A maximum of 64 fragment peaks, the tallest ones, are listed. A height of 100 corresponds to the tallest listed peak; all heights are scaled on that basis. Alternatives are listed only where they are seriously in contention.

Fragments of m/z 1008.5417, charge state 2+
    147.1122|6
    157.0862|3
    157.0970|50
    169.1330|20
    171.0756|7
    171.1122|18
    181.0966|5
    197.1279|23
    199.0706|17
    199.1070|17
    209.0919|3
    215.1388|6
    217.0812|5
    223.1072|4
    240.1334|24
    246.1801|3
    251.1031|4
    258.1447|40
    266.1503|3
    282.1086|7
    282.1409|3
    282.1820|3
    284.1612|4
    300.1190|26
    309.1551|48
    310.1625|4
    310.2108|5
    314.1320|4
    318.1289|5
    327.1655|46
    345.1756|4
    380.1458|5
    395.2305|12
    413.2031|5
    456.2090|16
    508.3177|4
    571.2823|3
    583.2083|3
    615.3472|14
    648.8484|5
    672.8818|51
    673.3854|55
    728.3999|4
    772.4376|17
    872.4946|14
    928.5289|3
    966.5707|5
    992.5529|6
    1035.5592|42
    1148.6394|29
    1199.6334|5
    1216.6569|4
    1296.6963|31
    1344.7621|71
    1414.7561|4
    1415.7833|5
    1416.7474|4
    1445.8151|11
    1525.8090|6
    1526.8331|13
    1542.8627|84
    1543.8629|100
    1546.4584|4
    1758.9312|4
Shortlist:
#1 [+43.0058]-ITSEPTPVIYTRPGNTVK, 0.99
Chemical formula: C89H146N24O29
Theoretical neutral mass: 2015.0688 Da
Error: +0.0 ppm
Matched intensity: 78%
Bonds covered: 12 of 17
From protein: Matrix-remodeling-associated protein 5 (MXRA5, Q9NR99)
Taxon: Homo sapiens
Order not shown by the fragments: P7-V8, T11-R12, P13-T16
Fragment ions:
    147.1122|6 = y1+
    157.0862|3 = ?
    157.0970|50 = b1+
    169.1330|20 = internal-PV-CO
    171.0756|7 = ?
    171.1122|18 = internal-PT-CO
    181.0966|5 = internal-PT-H2O
    197.1279|23 = internal-PV
    199.0706|17 = internal-SE-H2O
    199.1070|17 = internal-PT
    209.0919|3 = ?
    215.1388|6 = ?
    217.0812|5 = internal-SE
    223.1072|4 = ?
    240.1334|24 = b2-H2O+
    246.1801|3 = y2+
    251.1031|4 = ?
    258.1447|40 = b2+
    266.1503|3 = ?
    282.1086|7 = ?
    282.1409|3 = ?
    282.1820|3 = ?
    284.1612|4 = ?
    300.1190|26 = internal-TSE-H2O
    309.1551|48 = ?
    310.1625|4 = ?
    310.2108|5 = internal-PVI
    314.1320|4 = internal-SEP
    318.1289|5 = internal-TSE
    327.1655|46 = b3-H2O+
    345.1756|4 = b3+
    380.1458|5 = ?
    395.2305|12 = internal-PTPV
    413.2031|5 = ?
    456.2090|16 = b4-H2O+
    508.3177|4 = ?
    571.2823|3 = ?
    583.2083|3 = ?
    615.3472|14 = y6+
    648.8484|5 = ?
    672.8818|51 = y12++
    673.3854|55 = y12++ 13C
    728.3999|4 = ?
    772.4376|17 = ?
    872.4946|14 = y8+
    928.5289|3 = ?
    966.5707|5 = ?
    992.5529|6 = ?
    1035.5592|42 = y9+
    1148.6394|29 = y10+
    1199.6334|5 = ?
    1216.6569|4 = ?
    1296.6963|31 = ?
    1344.7621|71 = y12+
    1414.7561|4 = ?
    1415.7833|5 = ?
    1416.7474|4 = ?
    1445.8151|11 = y13+
    1525.8090|6 = ?
    1526.8331|13 = ?
    1542.8627|84 = y14+
    1543.8629|100 = y14+ 13C
    1546.4584|4 = ?
    1758.9312|4 = y16+

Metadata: The sample was taken from Homo sapiens. Recorded for this sample: material: lung tissue; clinical group: lung squamous cell carcinoma tumor; method: label-free LC-MS/MS, Q Exactive, basic reversed-phase fractionation; fraction: bRPLC fraction 06. Digested with trypsin. The fragments were produced by HCD.